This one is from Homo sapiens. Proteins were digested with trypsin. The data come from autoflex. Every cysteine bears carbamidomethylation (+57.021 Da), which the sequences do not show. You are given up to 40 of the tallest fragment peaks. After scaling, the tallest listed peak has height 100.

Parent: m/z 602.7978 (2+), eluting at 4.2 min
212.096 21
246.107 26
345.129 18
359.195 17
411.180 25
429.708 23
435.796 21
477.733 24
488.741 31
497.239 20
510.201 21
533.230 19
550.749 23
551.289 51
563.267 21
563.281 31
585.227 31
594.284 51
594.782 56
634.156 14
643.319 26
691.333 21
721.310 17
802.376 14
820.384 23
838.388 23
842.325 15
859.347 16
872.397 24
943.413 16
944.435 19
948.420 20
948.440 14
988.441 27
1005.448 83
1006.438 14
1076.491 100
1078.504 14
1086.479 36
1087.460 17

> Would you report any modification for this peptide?
No, none.

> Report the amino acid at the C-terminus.
Arginine, written R.

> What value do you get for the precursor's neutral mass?
It is 1203.581 Da, since (m/z − 1.00728) × 2 gives that value.

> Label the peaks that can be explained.
563.281 (y(5)) | 691.333 (y(6)) | 948.440 (y(8)) | 1005.448 (y(9)) | 1076.491 (y(10)) | 872.397 (b(8)) | 802.376 (y(7)-NH3) | 988.441 (y(9)-NH3) | 497.239 (b(5)-NH3) | 594.284 (precursor-NH3++) | 594.782 (precursor-NH3++ M+1)

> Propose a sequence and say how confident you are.
KAGEQQETASR (99%)